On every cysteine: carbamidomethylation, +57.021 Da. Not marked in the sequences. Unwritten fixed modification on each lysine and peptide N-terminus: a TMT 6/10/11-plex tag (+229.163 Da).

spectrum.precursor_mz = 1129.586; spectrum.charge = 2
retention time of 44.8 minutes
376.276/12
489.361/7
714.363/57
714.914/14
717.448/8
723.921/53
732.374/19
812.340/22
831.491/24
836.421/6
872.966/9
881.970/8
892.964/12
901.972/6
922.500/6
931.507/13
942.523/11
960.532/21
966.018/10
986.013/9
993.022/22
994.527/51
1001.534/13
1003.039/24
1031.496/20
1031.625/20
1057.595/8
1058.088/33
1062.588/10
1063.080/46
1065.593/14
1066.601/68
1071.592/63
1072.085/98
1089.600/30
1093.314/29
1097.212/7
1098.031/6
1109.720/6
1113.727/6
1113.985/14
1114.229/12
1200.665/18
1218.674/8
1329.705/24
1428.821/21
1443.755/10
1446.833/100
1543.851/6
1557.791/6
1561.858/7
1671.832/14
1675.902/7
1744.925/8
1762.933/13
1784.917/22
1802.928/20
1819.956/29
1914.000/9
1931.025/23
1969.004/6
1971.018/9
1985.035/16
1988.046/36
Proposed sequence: SVS[+79.9663]NDKEENNNLK
Match probability: 50%
Competing matches: S[+79.9663]VSNDKEENNNLK 50%
The fragments leave the site open.
Taxon: Plasmodium falciparum
Neutral mass: 2257.157 Da
Fragment assignments for the first candidate: 1446.833 [y(8)+] | 714.363 [b(5)-H3PO4+] | 723.921 [y(8)++] | 831.491 [y(5)+] | 1329.705 [b(8)-H3PO4+] | 1784.917 [b(12)-H3PO4+] | 812.340 [b(5)+] | 960.532 [y(6)+] | 1428.821 [y(8)-H2O+] | 1200.665 [b(7)-H3PO4+] | 1671.832 [b(11)-H3PO4+] | 714.914 [y(8)-H2O++] | 376.276 [y(1)+] | 892.964 [b(12)-H3PO4++] | 942.523 [y(6)-H2O+] | 1443.755 [b(9)-H3PO4+] | 872.966 [y(11)-H3PO4++] | 717.448 [y(4)+] | 1744.925 [y(11)-H3PO4+] | 1675.902 [y(10)+] | 1561.858 [y(9)+] | 489.361 [y(2)+] | 836.421 [b(11)-H3PO4++] | 1557.791 [b(10)-H3PO4+] | 922.500 [y(12)-H3PO4++] | 1543.851 [y(9)-H2O+]

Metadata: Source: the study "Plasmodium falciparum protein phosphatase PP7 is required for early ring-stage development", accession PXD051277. Derived from Plasmodium falciparum 3D7. Conditions of this sample: strain: 3D7 DiCre PP7-HA:loxP; material: schizonts (saponin-lysed parasite pellet); medium: RPMI 1640 with Albumax II in human erythrocytes; extract: SMOAC phosphopeptide enrichment, basic reversed-phase fractionation; tmt channels: vehicle (DMSO) vs rapamycin-induced PP7 disruption, 5 each; fraction: fraction 4. enzyme=trypsin. Instrument and fragmentation method: Orbitrap Eclipse, CID.